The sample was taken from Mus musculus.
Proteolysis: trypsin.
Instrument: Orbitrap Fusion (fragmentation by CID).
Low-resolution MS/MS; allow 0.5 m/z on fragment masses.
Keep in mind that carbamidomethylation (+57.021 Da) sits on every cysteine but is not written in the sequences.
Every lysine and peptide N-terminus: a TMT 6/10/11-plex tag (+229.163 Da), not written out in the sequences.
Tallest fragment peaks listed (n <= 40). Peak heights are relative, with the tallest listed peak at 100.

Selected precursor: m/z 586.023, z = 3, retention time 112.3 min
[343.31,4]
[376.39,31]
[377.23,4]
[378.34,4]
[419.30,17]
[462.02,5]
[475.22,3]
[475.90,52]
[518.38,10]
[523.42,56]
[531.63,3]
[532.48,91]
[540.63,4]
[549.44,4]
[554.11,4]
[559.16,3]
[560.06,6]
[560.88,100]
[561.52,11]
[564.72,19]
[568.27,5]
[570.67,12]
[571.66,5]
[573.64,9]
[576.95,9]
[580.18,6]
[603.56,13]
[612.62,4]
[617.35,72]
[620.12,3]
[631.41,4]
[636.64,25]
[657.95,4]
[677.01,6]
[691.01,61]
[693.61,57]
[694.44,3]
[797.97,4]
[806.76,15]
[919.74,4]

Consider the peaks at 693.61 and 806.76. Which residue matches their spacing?
The match is leucine or isoleucine (L/I): gap 113.15, residue mass 113.08.

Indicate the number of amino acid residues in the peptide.
Residue count: 12.

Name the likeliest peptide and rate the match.
GHGQEVLIGLFK
Chance of being right: 0.99

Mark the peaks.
{"y1": 376.39, "y2": 523.42, "y3": 636.64, "y4": 693.61, "y5": 806.76, "y6": 919.74, "b6²⁺": 419.30, "b7²⁺": 475.90, "b8²⁺": 532.48, "b9²⁺": 560.88, "b10²⁺": 617.35, "b11²⁺": 691.01, "y1 isotope": 377.23, "y4 isotope": 694.44}

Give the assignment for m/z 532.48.
At m/z 532.48 the ion is b8²⁺, which denotes the first 8 residues (GHGQEVLI), charge 2+.

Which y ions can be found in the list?
y1, y2, y3, y4, y5 and y6.